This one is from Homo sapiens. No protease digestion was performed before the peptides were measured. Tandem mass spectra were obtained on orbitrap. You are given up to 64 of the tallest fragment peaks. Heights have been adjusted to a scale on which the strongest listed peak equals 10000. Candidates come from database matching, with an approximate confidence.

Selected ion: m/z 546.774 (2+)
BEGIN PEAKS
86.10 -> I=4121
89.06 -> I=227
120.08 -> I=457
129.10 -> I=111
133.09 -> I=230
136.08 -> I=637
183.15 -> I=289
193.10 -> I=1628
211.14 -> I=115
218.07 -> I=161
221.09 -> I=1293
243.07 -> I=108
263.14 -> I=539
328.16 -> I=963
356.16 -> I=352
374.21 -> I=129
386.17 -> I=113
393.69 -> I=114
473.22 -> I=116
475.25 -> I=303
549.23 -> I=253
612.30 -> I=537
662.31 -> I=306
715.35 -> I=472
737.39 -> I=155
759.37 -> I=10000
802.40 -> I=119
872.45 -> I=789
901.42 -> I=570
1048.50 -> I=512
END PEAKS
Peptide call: GYIPVEGAWT
Probability: 35%
Also possible: GYIPAEQIVC (confidence 20%)
Ion assignments under the best match: imm L/I at 86.10; imm Y at 136.08; IP-CO internal at 183.15; a2 at 193.10; IP internal at 211.14; b2 at 221.09; YIP internal at 374.21; y6 at 662.31; y7 at 759.37; y8 at 872.45